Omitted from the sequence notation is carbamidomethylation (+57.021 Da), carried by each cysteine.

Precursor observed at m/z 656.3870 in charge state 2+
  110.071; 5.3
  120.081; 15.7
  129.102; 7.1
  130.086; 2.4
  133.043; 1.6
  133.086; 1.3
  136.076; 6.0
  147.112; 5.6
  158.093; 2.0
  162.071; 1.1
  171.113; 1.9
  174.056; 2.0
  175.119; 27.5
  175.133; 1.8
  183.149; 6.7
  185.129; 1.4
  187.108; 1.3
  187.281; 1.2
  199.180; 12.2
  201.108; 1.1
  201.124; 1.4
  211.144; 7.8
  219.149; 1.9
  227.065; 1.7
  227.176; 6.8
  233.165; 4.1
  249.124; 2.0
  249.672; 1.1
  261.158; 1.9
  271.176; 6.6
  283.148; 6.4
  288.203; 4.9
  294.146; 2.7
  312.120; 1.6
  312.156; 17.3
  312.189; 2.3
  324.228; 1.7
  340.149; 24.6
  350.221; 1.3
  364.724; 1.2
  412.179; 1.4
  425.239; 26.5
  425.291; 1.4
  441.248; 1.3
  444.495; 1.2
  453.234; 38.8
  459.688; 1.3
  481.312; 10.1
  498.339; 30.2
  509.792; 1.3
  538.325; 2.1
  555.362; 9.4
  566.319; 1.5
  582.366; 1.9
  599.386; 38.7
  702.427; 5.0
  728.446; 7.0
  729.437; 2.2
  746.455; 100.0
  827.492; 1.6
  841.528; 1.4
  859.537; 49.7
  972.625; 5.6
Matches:
  (pyro)-QDILLFTPILR - near certain
PTMs: cyclisation to pyroglutamate on the N-terminus | Elemental formula: C63H102N14O16 | Monoisotopic mass: 1310.7598 Da | Mass error: -0.3 ppm | Cleavages seen: 8 of 10 | Measured neutral mass: 1310.759 Da | Order not fixed by the main ion series: Q1-D2, P8-I9
Identified fragments: 175.119 -> y1; 288.203 -> y2; 498.339 -> y4; 599.386 -> y5; 746.455 -> y6; 859.537 -> y7; 972.625 -> y8; 227.065 -> b2; 340.149 -> b3; 453.234 -> b4; 566.319 -> b5; 158.093 -> y1-NH3; 271.176 -> y2-NH3; 481.312 -> y4-NH3; 582.366 -> y5-NH3; 728.446 -> y6-H2O; 364.724 -> y6-H2O²⁺; 841.528 -> y7-H2O; 312.156 -> a3; 425.239 -> a4; 538.325 -> a5; 183.149 -> int PI-CO; 199.180 -> int IL-CO; 211.144 -> int PI; 227.176 -> int IL; 233.165 -> int LF-CO; 249.124 -> int FT; 261.158 -> int LF; 312.189 -> int TPI; 324.228 -> int PIL; 120.081 -> immonium F

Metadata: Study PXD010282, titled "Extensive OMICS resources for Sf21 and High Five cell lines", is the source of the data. Species in the dataset: Spodoptera frugiperda and Trichoplusia ni. Sample conditions: strain: Sf21; material: cells; extract: tryptic peptides, high pH reversed-phase prefractionated; method: MaxQuant Andromeda peak list, HCD FTMS. Digest: trypsin. Note that fragments of known charge are reported as if singly charged.